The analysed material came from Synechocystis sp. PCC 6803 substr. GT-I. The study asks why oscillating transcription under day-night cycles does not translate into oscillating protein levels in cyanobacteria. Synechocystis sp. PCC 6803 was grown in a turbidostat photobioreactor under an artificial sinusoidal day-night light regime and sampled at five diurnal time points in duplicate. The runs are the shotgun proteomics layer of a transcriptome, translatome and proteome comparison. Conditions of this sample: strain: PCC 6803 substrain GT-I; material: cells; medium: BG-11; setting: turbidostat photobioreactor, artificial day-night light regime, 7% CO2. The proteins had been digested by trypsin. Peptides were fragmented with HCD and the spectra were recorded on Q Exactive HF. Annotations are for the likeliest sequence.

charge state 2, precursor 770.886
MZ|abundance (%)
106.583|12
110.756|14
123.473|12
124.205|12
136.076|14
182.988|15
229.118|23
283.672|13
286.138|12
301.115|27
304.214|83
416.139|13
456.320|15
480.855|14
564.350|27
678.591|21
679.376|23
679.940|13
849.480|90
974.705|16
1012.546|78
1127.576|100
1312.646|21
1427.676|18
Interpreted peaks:
- y4, 564.35
- y5, 679.38
- y7, 849.48
- y8, 1012.55
- y9, 1127.58
- y11, 1312.65
- y12, 1427.68
- b2, 229.12
- b3, 286.14
- internal DGQ, 301.12
- internal DGQD, 416.14
- immonium Y, 136.08
Proposed peptide: IDGQDYGLDYLLR 99%
Elemental formula: C69H105N17O23
Theoretical neutral mass: 1539.7569 Da
Intensity explained: 65%
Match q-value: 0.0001
Observed mass: 1539.757 Da
Order not fixed by the main ion series: G7-L8, Y10-R13